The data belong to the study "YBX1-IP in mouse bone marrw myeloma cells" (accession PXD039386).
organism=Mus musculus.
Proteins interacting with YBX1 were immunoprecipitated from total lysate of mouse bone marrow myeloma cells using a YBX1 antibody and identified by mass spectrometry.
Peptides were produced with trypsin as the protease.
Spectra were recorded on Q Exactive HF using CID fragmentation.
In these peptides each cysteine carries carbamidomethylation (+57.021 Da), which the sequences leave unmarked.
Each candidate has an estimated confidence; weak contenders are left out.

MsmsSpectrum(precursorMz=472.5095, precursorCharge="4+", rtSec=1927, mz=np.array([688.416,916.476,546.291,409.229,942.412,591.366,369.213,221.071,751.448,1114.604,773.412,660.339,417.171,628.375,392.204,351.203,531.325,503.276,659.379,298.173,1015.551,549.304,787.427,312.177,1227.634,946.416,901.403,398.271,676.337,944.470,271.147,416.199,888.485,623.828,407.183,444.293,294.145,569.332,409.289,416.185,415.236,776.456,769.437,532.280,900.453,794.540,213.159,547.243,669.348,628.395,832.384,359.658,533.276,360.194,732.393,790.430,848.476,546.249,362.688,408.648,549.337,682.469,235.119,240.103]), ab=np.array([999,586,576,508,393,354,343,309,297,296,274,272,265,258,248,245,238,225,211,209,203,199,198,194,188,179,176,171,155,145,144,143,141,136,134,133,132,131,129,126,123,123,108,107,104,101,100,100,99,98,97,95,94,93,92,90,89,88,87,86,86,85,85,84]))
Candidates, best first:
1. PISAYQIVVEQLHPHR, probability 0.99
Modifications: none
Formula: C86H135N25O23
Calculated monoisotopic mass: 1886.0163 Da
Precursor error: -3.9 ppm
Intensity explained: 37%
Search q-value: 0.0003
Observed mass: 1886.009 Da
Stretches of unproven order: P1-S3, H15-R16
Ion assignments:
b3+	298.173
y2+	312.177
b4-H2O+	351.203
b4+	369.213
y3-NH3+	392.204
y3+	409.229
b5+	532.280
y4+	546.291
y9-NH3++	549.304
y5+	659.379
b6+	660.339
b7+	773.412
y6+	787.427
y7+	916.476
y8+	1015.551
y9+	1114.604